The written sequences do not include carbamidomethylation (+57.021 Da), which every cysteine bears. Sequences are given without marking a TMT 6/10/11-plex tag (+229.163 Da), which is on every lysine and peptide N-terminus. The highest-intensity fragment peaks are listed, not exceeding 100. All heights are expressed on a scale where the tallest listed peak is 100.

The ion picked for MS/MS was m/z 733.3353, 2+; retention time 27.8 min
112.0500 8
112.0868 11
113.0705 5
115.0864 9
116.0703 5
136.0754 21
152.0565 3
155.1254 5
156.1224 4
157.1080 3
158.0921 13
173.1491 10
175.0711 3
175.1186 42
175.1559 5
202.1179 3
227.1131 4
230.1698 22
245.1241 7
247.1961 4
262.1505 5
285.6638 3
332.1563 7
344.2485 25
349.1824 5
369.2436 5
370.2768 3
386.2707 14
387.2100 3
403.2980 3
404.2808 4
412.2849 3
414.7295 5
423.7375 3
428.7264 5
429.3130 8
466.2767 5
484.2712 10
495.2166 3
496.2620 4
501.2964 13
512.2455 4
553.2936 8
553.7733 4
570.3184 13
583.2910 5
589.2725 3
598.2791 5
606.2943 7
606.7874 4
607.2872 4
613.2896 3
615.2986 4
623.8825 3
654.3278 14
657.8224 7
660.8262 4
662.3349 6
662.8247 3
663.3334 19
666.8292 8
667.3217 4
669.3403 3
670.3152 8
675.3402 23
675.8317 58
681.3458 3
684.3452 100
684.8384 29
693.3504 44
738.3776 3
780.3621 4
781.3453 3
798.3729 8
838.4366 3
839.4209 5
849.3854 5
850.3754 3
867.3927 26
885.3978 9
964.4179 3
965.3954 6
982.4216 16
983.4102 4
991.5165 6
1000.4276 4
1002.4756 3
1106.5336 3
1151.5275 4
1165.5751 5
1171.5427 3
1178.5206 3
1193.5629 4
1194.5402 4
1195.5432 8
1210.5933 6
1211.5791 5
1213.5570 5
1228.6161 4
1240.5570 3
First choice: RDS[+79.9663]QGTYSSR
Reliability: secure, 99%
Modified residues: phosphorylation on S3
Elemental formula: C53[13C]4H94N18[15N]O24P
Calculated monoisotopic mass: 1464.6561 Da
Matched intensity: 42%
Backbone bonds with an ion: 9 of 9
From protein: 182 kDa tankyrase-1-binding protein (TNKS1BP1, Q9C0C2)
Residues: 849-858
Species: Homo sapiens
Neutral mass: 1464.656 Da
Fragment annotation: precursor-H3PO4++ 684.3452; y1 175.1186; y8-H3PO4 867.3927; intact tag 230.1698; imm Y 136.0754; y9-H3PO4 982.4216; b1 386.2707; y1-NH3 158.0921; b2 501.2964; b3-H3PO4 570.3184; imm R-NH3 112.0868; b2-NH3 484.2712; y6 670.3152; y7 798.3729; y3-NH3 332.1563; y2-NH3 245.1241; y2 262.1505; b6-H3PO4++ 428.7264; y3 349.1824; y4 512.2455; y7-H2O 780.3621; b8-H3PO4++ 553.7733; b9-H3PO4 1193.5629; b8-H3PO4 1106.5336; y5 613.2896; y7-NH3 781.3453; y4-NH3 495.2166; y1-H2O 157.1080

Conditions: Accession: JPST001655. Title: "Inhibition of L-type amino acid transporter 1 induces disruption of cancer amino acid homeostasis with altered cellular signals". Sampled organism(s): Homo sapiens. Sample details: material: biliary tract cancer cells; strain: KKU-100; time: 15 min; extract: Fe(III)-IMAC phosphopeptide enrichment. Protease: trypsin. Instrument = Q Exactive.